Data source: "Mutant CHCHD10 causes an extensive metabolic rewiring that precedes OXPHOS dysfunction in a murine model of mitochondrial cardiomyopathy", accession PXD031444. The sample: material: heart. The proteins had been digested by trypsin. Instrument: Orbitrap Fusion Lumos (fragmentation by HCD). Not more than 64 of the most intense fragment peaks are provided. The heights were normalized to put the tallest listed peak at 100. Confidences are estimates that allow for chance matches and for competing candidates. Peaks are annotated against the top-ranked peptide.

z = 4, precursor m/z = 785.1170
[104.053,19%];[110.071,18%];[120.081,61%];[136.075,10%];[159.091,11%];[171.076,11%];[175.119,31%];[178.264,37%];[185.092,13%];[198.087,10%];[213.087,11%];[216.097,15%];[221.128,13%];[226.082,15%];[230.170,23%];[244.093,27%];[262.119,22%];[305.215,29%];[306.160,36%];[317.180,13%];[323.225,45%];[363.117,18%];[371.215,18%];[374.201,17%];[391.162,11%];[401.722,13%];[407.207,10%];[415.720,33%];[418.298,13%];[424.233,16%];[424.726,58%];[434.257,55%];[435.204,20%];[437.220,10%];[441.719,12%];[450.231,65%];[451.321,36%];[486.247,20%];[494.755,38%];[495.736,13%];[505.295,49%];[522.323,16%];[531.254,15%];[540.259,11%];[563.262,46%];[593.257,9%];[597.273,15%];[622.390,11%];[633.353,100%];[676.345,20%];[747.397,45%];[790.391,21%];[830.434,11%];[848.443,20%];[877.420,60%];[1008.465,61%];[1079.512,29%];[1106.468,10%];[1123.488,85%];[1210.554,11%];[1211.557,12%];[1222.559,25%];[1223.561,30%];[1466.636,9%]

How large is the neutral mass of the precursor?
That works out to 3136.439 Da: (m/z − 1.00728) × 4.

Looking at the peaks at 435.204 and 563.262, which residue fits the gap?
The interval measures 128.058 and matches glutamine (Q), residue mass 128.059.

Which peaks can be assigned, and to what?
104.053 Imm-M
120.081 Imm-F
175.119 y1
198.087 internal NT-H2O
216.097 internal NT
226.082 internal NE-H2O
244.093 internal NE
262.119 internal FN
305.215 tag ion
306.160 y2
363.117 internal C[Carbamidomethyl]AM
391.162 internal FNE
434.257 b1
435.204 y3
505.295 b2
563.262 y4
633.353 b3
676.345 y5
747.397 b4
790.391 y6
830.434 b5-H2O
848.443 b5
877.420 y7
1079.512 b7
1106.468 y9-NH3
1123.488 y9
1210.554 b8
1211.557 b8 isotope
1222.559 y10
1223.561 y10 isotope

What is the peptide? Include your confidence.
[TMTpro]-EAQNTC[Carbamidomethyl]AMLTTFNEVDMSNIQEMR, 0.99

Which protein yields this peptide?
Dihydrolipoyllysine-residue succinyltransferase component of 2-oxoglutarate dehydrogenase complex, mitochondrial (Dlst, Q9D2G2), residues 241 to 264.